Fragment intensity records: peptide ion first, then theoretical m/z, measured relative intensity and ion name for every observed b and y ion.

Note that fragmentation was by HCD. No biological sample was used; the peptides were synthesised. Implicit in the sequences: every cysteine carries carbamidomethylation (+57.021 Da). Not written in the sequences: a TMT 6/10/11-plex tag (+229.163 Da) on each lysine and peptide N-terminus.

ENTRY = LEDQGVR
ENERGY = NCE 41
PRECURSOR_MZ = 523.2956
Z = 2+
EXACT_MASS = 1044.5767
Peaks
175.119   650 y1 / 274.187   30 y2 / 331.209   90 y3 / 343.254   200 b1 / 459.267   1000 y4
472.297   210 b2 / 574.294   140 y5 / 587.324   860 b3 / 703.337   130 y6 / 715.382   130 b4
772.404   570 b5

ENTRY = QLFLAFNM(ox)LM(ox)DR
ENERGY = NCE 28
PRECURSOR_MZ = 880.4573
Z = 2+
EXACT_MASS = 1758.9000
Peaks
175.119   990 y1 / 290.146   80 y2 / 358.229   1000 b1 / 437.181   40 y3 / 471.313   660 b2
550.265   60 y4 / 618.381   600 b3 / 731.465   500 b4 / 802.502   520 b5 / 811.344   90 y6
949.571   180 b6 / 958.412   210 y7 / 1029.449   230 y8 / 1063.614   100 b7 / 1142.533   160 y9
1210.649   50 b8 / 1289.602   150 y10 / 1402.686   140 y11 / 1585.796   110 b11

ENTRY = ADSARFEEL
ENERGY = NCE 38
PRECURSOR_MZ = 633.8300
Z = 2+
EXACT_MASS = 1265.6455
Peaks
132.102   204 y1 / 261.145   54 y2 / 301.207   247 b1 / 365.706   624 b5++ / 390.187   32 y3
416.234   1000 b2 / 439.240   97 b6++ / 503.266   312 b3 / 503.761   591 b7++ / 537.255   32 y4
568.283   484 b8++ / 574.303   376 b4 / 693.357   43 y5 / 764.394   54 y6 / 851.426   753 y7
966.453   151 y8

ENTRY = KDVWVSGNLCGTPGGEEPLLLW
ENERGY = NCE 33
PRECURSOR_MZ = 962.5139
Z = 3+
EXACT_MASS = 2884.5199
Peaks
205.097   180 y1 / 318.181   190 y2 / 351.731   30 b2++ / 401.265   20 b3++ / 494.305   30 b4++
543.839   70 b5++ / 544.349   20 y4 / 587.355   30 b6++ / 615.866   30 b7++ / 641.402   60 y5
672.887   200 b8++ / 702.455   60 b2 / 729.429   230 b9++ / 801.523   40 b3 / 809.445   220 b10++
837.956   200 b11++ / 888.479   1000 b12++ / 965.516   60 b14++ / 987.603   50 b4 / 994.027   70 b15++
1058.548   110 b16++ / 1086.671   90 b5 / 1110.583   20 y10 / 1123.070   390 b17++ / 1171.596   30 b18++
1173.703   20 b6 / 1228.138   70 b19++ / 1230.725   20 b7 / 1284.680   10 b20++ / 1344.768   40 b8
1457.852   30 b9 / 1617.882   10 b10 / 1775.951   40 b12

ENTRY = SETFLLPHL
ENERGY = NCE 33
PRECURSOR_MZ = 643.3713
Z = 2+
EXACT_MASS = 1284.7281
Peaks
269.161   330 y2 / 317.202   20 b1 / 366.214   1000 y3 / 446.245   30 b2 / 479.298   40 y4
547.292   50 b3 / 577.824   130 b8++ / 694.361   230 b4 / 807.445   520 b5 / 920.529   570 b6

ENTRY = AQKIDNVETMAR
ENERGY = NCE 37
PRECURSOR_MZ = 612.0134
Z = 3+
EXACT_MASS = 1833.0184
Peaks
175.119   1000 y1 / 301.207   125 b1 / 393.766   188 b3++ / 429.266   62 b2 / 450.308   125 b4++
478.244   188 y4 / 507.821   812 b5++ / 564.843   312 b6++ / 614.377   188 b7++ / 678.898   250 b8++
703.387   62 y10++ / 729.422   312 b9++ / 767.416   62 y11++ / 794.942   62 b10++ / 820.398   312 y7
830.461   188 b11++ / 935.425   62 y8

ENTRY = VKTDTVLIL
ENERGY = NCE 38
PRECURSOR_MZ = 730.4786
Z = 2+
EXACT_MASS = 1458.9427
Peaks
245.186   50 y2 / 329.239   20 b1 / 451.789   560 b4++ / 502.313   560 b5++ / 551.847   1000 b6++
608.389   790 b7++ / 664.931   80 b8++ / 902.571   30 b4 / 1003.619   30 b5 / 1102.687   50 b6
1215.771   30 b7